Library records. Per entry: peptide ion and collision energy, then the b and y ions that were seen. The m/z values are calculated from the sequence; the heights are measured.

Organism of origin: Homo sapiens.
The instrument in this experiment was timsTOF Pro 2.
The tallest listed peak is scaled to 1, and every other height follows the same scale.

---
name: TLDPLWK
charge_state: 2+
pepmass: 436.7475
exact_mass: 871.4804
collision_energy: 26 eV
x: [215.139, 330.166, 333.192, 427.219, 446.276, 543.329, 658.356, 771.440]
height: [0.108, 0.293, 0.237, 0.102, 0.273, 1.000, 0.761, 0.393]
ion: ["b2", "b3", "y2", "b4", "y3", "y4", "y5", "y6"]

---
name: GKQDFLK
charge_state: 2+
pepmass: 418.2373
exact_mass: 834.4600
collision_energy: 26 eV
x: [260.197, 314.182, 407.265, 429.209, 522.292, 576.278, 650.351, 689.362, 778.446]
height: [0.337, 0.073, 0.405, 0.373, 0.219, 0.209, 1.000, 0.311, 0.102]
ion: ["y2", "b3", "y3", "b4", "y4", "b5", "y5", "b6", "y6"]

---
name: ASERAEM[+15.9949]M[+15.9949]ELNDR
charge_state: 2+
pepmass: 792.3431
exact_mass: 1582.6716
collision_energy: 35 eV
x: [517.273, 644.300, 646.315, 791.335, 793.351, 938.371, 1067.413, 1140.466, 1180.497]
height: [0.238, 0.265, 0.126, 0.372, 1.000, 0.179, 0.202, 0.157, 0.341]
ion: ["y4", "b6", "y5", "b7", "y6", "b8", "b9", "y9", "b10"]

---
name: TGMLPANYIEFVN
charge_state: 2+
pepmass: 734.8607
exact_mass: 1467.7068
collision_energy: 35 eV
x: [232.129, 290.117, 379.198, 403.201, 508.240, 571.291, 621.324, 685.334, 784.388, 848.397, 898.430, 961.481, 1066.520, 1090.524, 1179.604, 1237.592, 1336.661]
height: [0.776, 0.542, 0.627, 0.627, 0.638, 0.521, 0.521, 0.542, 0.660, 0.521, 0.660, 0.521, 0.564, 0.713, 0.106, 1.000, 0.277]
ion: ["y2", "b3", "y3", "b4", "y4", "b6", "y5", "b7", "y6", "b8", "y7", "b9", "y9", "b10", "y10", "b11", "b12"]

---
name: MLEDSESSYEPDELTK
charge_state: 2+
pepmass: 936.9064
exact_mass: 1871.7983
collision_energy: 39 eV
x: [361.245, 374.174, 489.201, 490.287, 576.233, 605.314, 702.367, 705.276, 792.308, 831.409, 879.340, 994.473, 1042.403, 1081.505, 1168.537, 1171.446, 1297.579]
height: [0.306, 0.246, 0.295, 0.486, 0.076, 0.120, 1.000, 0.284, 0.164, 0.060, 0.344, 0.388, 0.109, 0.383, 0.240, 0.235, 0.055]
ion: ["y3", "b3", "b4", "y4", "b5", "y5", "y6", "b6", "b7", "y7", "b8", "y8", "b9", "y9", "y10", "b10", "y11"]

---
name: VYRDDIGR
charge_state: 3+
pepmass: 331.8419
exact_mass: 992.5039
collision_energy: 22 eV
x: [232.140, 288.143, 325.151, 345.224, 366.193, 447.725, 460.251, 575.278, 649.294]
height: [0.244, 0.117, 0.155, 0.096, 0.382, 1.000, 0.117, 0.112, 0.295]
ion: ["y2", "y5^2+", "b5^2+", "y3", "y6^2+", "y7^2+", "y4", "y5", "b5"]